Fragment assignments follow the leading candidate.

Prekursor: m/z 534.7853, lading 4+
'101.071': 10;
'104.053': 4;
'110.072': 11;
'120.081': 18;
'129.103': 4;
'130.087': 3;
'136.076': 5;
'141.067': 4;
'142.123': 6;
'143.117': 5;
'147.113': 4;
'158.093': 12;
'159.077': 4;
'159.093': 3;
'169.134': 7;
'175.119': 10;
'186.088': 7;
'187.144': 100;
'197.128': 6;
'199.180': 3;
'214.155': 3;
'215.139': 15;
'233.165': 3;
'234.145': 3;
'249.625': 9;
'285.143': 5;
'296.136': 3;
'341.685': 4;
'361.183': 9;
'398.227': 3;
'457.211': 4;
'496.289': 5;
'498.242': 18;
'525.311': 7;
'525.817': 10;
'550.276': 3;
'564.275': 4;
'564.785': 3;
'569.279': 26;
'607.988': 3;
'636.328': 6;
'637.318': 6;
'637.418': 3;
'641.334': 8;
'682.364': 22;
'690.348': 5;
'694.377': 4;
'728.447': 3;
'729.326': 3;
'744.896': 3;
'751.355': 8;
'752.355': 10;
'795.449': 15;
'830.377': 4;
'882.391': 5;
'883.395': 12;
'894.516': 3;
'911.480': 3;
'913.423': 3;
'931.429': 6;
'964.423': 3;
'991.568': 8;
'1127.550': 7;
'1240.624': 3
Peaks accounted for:
y1 +R 175.119
y3 +GE 361.183
y4 +H 498.242
y4(2+) 249.625
y5 +A 569.279
y5(2+) 285.143
y6 +L 682.364
y6(2+) 341.685
y7 +L 795.449
y7(2+) 398.227
y8 +V 894.516
y9 +P 991.568
y9(2+) 496.289
y12(2+) +H(cam)TT 694.377
y13(2+) +T 744.896
y17(3+) 641.334
b2 +TI 215.139
y1-17 158.093
b2-18 197.128
b10-18 1127.550
b10-18(2+) 564.275
a2 187.144
int. TG-18 141.067
int. TG 159.077
int. TH(cam) 296.136
immonium Q 101.071
immonium H 110.072
immonium F 120.081
Sequences that fit:
1. TITGFQTH(cam)TTPVLLAHGER, 70%
Precursor neutral mass: 2135.112 Da

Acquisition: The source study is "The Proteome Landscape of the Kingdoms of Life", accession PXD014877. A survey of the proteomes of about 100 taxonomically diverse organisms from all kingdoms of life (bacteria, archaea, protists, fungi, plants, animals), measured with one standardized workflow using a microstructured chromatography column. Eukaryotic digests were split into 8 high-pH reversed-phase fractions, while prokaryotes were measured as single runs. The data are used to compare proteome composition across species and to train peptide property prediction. Sample conditions: organism: Gallus gallus; fraction: high-pH fraction 7. The protease here was trypsin. Instrument: Q Exactive, HCD.